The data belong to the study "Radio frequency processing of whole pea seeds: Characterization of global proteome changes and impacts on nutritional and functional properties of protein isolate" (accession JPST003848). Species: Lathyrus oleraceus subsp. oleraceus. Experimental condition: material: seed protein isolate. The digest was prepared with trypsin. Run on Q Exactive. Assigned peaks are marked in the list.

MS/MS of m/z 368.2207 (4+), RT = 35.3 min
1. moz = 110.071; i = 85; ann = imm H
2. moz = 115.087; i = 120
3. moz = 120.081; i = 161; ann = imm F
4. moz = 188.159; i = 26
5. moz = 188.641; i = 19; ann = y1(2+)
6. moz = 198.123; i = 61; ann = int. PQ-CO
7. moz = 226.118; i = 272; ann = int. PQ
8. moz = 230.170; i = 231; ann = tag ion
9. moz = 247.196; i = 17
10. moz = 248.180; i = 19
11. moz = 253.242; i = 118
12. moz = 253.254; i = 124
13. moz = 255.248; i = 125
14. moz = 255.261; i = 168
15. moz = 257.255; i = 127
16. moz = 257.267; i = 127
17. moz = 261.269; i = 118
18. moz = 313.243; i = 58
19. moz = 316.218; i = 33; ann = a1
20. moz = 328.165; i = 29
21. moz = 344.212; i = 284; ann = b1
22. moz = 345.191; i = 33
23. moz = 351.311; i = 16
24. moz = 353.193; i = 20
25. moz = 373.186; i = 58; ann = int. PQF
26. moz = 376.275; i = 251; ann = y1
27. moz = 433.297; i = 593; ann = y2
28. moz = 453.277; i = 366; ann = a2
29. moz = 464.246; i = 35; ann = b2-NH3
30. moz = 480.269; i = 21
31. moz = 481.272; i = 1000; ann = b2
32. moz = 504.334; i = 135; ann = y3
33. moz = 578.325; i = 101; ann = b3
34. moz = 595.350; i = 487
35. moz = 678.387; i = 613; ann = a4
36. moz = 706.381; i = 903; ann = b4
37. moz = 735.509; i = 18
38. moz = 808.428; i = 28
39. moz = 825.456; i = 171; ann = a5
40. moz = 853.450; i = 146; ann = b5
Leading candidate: [TMT6plex]-NHPQFLAGK[TMT6plex], secure, 99%
PTMs: a TMT 6/10/11-plex tag on the N-terminus and a TMT 6/10/11-plex tag on K9
Monoisotopic mass: 1468.8556 Da
Error: -1.3 ppm
Cleavages seen: 8 of 8
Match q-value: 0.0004
Neutral mass: 1468.854 Da